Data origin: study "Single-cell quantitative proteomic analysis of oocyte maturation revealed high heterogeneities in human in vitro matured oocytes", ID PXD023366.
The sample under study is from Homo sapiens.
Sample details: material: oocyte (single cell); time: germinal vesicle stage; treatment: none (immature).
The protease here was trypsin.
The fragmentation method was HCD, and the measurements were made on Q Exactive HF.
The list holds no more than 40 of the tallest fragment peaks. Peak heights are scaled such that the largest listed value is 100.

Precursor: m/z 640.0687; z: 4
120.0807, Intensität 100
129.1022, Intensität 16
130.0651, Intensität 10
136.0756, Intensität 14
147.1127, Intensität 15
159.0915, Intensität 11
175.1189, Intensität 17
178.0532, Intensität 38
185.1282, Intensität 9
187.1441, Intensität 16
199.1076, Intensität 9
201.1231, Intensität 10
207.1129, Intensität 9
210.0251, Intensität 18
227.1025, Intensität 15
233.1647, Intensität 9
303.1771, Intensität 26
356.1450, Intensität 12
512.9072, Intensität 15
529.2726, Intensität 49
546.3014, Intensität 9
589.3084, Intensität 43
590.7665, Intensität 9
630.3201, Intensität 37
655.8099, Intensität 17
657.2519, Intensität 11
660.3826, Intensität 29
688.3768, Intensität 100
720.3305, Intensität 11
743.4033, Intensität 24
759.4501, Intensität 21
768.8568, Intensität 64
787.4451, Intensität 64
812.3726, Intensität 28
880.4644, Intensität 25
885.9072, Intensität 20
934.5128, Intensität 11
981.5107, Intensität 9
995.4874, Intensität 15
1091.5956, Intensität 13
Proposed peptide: FRDVAVVFSPEEWDHLTPEQR
Match confidence: secure
PTMs: none; Theoretical neutral mass: 2556.2397 Da; Precursor mass error: +2.3 ppm; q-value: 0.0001; Species: Homo sapiens; Observed mass: 2556.246 Da
Explained peaks:
120.0807	imm. F
688.3768	b6
768.8568	y12^2+
787.4451	b7
529.2726	y4
589.3084	b5
630.3201	y5
660.3826	a6
812.3726	y13^2+
303.1771	y2
880.4644	y7
743.4033	y6
759.4501	a7
885.9072	y14^2+
175.1189	y1
655.8099	y10^2+
512.9072	y12^3+
227.1025	int. PE
995.4874	y8
356.1450	int. PEE
657.2519	int. PEEWD
159.0915	imm. W
720.3305	y11^2+
934.5128	b8
199.1076	int. TP